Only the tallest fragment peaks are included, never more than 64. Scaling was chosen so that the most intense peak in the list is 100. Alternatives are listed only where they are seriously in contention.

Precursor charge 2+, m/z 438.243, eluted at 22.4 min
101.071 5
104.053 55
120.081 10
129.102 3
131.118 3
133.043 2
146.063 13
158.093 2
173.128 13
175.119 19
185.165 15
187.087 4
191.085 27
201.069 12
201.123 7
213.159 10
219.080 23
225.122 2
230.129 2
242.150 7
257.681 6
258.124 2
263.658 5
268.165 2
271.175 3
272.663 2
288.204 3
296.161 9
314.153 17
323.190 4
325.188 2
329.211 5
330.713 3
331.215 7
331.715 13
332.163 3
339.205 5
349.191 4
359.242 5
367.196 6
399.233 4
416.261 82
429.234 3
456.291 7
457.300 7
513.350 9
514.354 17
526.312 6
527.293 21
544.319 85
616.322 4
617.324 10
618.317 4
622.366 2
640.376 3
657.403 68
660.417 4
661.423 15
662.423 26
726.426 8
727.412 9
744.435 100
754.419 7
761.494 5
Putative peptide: MSLQGALR, probability 99%
Molecular formula: C36H66N12O11S | Matched intensity: 69% | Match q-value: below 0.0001 | Protein: Protein serine/threonine phosphatase (Amuc_0797, B2UQ96) | Species: Akkermansia muciniphila | Neutral mass: 874.471 Da | Stretches of unproven order: none
Matched peaks: 101.071 = imm(Q), 104.053 = imm(M), 158.093 = y1-NH3, 173.128 = internal-SL-CO, 175.119 = y1, 191.085 = a2, 201.069 = b2-H2O, 201.123 = internal-SL, 219.080 = b2, 242.150 = internal-LQ, 271.175 = y2-NH3, 272.663 = y5++, 288.204 = y2, 314.153 = b3-H2O, 332.163 = b3, 359.242 = y3, 399.233 = y4-NH3, 416.261 = y4, 429.234 = precursor-H2O++, 527.293 = y5-NH3, 544.319 = y5, 640.376 = y6-NH3, 657.403 = y6, 726.426 = y7-H2O, 727.412 = y7-NH3, 744.435 = y7

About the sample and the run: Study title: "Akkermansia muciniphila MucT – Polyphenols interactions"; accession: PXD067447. Organism: Akkermansia muciniphila ATCC BAA-835. Sample details: strain: MucT (ATCC BAA-835); material: cells; medium: basal medium; treatment: vehicle control; time: 12 h. The proteins underwent trypsin digestion. The spectra come from Orbitrap Exploris 480, and fragmentation was by HCD.